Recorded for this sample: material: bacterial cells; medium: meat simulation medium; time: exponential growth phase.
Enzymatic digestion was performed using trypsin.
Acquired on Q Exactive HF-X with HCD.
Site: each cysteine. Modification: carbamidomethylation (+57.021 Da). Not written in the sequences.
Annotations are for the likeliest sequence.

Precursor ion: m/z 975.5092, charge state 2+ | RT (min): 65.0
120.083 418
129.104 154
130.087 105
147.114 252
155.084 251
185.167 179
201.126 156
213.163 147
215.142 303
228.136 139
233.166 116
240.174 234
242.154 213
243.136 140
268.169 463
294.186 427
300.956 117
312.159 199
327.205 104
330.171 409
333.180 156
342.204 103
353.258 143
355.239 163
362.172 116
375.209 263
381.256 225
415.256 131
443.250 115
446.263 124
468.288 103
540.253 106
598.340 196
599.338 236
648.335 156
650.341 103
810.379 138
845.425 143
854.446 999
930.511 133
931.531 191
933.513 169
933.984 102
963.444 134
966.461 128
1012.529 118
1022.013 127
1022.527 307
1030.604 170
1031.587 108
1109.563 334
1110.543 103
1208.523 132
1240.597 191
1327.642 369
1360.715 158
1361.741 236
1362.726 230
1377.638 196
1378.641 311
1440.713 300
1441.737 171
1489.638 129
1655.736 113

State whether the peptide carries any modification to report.
No modifications to list.

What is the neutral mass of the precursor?
1949.004 Da, from (m/z − 1.00728) × 2.

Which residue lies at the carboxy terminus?
Lysine, i.e. K.

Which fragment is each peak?
y1 +K: 147.114
y3 +AD: 333.180
y4 +I: 446.263
y6 +SD: 648.335
y10: 1022.527
y11 +S: 1109.563
y12 +M: 1240.597
y13 +S: 1327.642
y14 +L: 1440.713
y17++ +PGI: 854.446
b2 +EI: 243.136
y1-H2O: 129.104
y1-NH3: 130.087
y17-H2O++: 845.425
a2: 215.142
int(IPG): 268.169
int(GGFI): 375.209
int(IPGI): 381.256
int(PGILS): 468.288
F immonium: 120.083

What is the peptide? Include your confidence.
EIPGILSMSGGFISDIADK (0.98)

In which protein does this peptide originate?
Stress response regulator gls24 homolog (MX635_07815, A0AAW8RDU4, Carnobacterium divergens), residues 44 to 62; the same sequence is also encoded elsewhere (other genes: 1).